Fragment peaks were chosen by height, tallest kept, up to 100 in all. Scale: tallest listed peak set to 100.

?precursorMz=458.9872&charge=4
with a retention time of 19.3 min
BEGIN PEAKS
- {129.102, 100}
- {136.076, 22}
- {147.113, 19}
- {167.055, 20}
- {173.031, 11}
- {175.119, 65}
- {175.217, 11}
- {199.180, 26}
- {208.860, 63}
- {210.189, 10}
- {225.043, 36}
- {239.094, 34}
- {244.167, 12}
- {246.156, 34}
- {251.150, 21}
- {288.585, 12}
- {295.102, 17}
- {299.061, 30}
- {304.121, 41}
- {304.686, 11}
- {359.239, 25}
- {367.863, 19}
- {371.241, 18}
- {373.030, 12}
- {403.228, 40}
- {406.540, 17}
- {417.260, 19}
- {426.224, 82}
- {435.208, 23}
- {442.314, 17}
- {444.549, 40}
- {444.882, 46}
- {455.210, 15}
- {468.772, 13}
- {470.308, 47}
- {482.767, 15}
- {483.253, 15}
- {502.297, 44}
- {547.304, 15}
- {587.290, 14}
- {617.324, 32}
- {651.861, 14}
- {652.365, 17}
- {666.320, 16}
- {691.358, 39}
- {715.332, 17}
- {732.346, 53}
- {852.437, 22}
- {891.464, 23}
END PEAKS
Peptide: RLTVHEDIHDDVVER
ID confidence: 0.99
Modified residues: none; Theoretical neutral mass: 1831.9177 Da; Error: +1.1 ppm; Explained intensity: 43%; Bonds covered: 9 of 14; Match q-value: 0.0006; Observed mass: 1831.920 Da
Peak assignments:
mz,ion
175.12,y1
367.86,b9^3
371.24,b3
403.23,y3
426.22,b7^2
435.21,y7^2
442.31,a4
444.55,b11^3
444.88,b11^3 13C
455.21,y11^3
470.31,b4
482.77,b8^2
502.30,y4
617.32,y5
666.32,b11^2
715.33,y6-NH3
732.35,y6

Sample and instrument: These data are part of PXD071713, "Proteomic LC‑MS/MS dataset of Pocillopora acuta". Sample organism: Pocillopora acuta. The study asks which coral proteins change at the onset of metamorphosis, from swimming planula to the metamorphosis-committed settler (stage 4). Pools of larvae from distinct brooding Pocillopora acuta parent colonies were sampled at both stages to consider maternal carry-over effects. Sample details: material: whole larvae (pool of 10); time: planula larva. Enzyme used for proteolysis: trypsin. The spectra come from Q Exactive HF, and fragmentation was by HCD.